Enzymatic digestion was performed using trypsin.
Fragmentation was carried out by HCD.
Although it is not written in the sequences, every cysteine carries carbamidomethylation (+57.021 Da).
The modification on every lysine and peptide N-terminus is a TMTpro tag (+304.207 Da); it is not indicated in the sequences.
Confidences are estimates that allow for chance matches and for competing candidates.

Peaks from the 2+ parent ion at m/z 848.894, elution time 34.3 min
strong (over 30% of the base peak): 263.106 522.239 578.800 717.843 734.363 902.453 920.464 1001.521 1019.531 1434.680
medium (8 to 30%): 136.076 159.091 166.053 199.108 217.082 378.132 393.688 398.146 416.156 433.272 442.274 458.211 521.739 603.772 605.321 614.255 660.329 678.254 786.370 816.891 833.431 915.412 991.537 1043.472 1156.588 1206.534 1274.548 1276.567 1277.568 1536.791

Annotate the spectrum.
166.053 y1 +M(ox), 263.106 y2 +P, 378.132 y3 +D, 678.254 y5 +HY, 433.272 b1 +Q, 605.321 b3 +GD, 734.363 b4 +E, 833.431 b5 +V, 920.464 b6 +S, 1019.531 b7 +V, 1156.588 b8 +H, 578.800 b8++, 660.329 b9++ +Y, 1434.680 b10 +D, 717.843 b10++, 199.108 y2-CH4SO, 614.255 y5-CH4SO, 902.453 b6-H2O, 1001.521 b7-H2O, 991.537 a7, 816.891 precursor-CH4SO++, 416.156 internal-HYD, 136.076 immonium Y

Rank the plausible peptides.
QGDEVSVHYDPM(ox) (confidence 0.98)

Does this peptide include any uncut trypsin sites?
It has none.

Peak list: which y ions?
y1, y2, y3 and y5.

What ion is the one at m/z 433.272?
The peak at m/z 433.272 is the ion b1, which here means the first residue (Q), charge 1+.